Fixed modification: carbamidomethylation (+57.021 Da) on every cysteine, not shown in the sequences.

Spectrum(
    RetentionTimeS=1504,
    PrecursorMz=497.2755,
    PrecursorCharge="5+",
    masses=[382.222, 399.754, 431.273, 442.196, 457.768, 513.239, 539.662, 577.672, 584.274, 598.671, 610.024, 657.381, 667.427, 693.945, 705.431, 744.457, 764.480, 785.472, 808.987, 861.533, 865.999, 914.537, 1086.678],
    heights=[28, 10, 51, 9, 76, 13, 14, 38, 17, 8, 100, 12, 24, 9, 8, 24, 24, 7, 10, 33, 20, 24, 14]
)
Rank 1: DSPAAAAAPDGATATKPKPPPIGPKR (good)
Mods: none; Precursor error: +2.9 ppm; Bonds covered: 11 of 25; Order not fixed by the main ion series: D1-A5, D10-A12, A14-K16, P17-K18, P21-R26
Assigned peaks:
mz,ion
431.273,y8^2
442.196,b5
513.239,b6
577.672,y17^3
584.274,b7
610.024,y18^3
657.381,y20^3
667.427,y6
693.945,y13^2
744.457,y14^2
764.480,y7
861.533,y8
865.999,y17^2
914.537,y18^2
1086.678,y10

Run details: The biological source of the sample is Arabidopsis thaliana. Sample details: strain: Col-0; time: 2.5 weeks growth; medium: soil, 16 hour photoperiod. Protease: trypsin. The peptides were measured on Q Exactive.